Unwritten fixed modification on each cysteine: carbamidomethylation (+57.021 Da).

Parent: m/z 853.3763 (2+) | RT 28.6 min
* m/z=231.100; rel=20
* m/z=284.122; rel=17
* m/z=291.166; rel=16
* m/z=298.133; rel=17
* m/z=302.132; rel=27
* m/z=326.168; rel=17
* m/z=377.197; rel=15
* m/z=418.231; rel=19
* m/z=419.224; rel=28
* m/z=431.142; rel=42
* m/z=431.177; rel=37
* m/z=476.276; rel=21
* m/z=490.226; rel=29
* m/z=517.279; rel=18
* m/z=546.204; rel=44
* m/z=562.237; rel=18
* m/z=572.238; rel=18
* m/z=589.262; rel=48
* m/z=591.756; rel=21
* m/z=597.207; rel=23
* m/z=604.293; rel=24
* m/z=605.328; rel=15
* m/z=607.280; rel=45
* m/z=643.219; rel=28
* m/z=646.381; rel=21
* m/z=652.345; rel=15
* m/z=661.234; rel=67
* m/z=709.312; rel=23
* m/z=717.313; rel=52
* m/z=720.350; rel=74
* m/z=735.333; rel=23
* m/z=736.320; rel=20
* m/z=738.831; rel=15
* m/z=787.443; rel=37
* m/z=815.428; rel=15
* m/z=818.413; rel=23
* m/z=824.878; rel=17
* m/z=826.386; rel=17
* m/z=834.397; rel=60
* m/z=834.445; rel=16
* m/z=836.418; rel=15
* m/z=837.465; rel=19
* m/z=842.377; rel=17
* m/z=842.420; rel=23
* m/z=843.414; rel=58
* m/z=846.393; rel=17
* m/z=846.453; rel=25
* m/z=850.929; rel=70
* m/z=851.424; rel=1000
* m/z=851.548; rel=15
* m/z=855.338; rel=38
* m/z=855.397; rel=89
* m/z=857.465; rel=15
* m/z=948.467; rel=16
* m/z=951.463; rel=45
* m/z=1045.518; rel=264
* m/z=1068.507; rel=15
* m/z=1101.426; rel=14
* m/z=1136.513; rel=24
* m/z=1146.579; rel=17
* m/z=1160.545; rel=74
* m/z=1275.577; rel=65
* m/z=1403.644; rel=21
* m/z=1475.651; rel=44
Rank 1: TEAEDDPEVDSVAGGSK
Confidence: 0.99
Molecular formula: C68H108N18O33 | Calculated monoisotopic mass: 1704.7326 Da | Precursor mass error: +3.2 ppm | Share of listed intensity explained: 29% | Bond coverage: 10 of 16 | Observed mass: 1704.738 Da
Peak assignments:
1045.518 → y11
720.350 → y8
1160.545 → y12
661.234 → b6
1275.577 → y13
546.204 → b5
1475.651 → y15
431.142 → int AEDD
431.177 → b4
643.219 → b6-H2O
419.224 → y5
302.132 → b3
231.100 → b2
284.122 → b3-H2O
948.467 → y10
291.166 → y3
605.328 → y7
1101.426 → b10

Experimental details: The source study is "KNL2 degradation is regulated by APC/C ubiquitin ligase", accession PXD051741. The sample derives from Arabidopsis thaliana. Proteins were proteolysed with trypsin. Data were collected on maXis.